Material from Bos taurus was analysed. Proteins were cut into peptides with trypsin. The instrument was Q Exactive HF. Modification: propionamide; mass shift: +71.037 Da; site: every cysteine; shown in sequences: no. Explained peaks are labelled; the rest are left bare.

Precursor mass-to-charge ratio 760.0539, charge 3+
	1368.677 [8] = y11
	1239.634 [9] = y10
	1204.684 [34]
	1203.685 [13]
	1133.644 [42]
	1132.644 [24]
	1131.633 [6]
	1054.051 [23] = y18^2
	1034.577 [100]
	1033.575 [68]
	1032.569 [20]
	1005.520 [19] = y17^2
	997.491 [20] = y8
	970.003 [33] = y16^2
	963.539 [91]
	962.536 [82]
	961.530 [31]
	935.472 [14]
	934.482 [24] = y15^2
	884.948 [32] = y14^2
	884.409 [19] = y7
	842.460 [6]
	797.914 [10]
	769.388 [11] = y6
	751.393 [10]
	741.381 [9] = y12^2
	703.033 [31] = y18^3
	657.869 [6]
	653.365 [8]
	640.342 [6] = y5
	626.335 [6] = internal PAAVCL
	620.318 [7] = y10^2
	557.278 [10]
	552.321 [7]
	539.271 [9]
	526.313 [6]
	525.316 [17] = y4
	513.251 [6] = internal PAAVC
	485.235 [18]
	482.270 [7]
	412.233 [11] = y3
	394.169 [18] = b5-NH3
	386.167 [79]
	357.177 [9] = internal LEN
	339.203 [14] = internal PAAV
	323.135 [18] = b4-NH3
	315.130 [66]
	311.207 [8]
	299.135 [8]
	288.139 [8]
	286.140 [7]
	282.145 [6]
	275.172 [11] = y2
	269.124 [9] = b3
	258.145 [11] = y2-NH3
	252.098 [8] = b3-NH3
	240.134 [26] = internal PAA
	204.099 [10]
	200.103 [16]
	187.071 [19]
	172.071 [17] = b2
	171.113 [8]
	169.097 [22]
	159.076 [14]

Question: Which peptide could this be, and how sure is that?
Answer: GNPAAVCLLENKLDEDLHQK
Probability: 0.99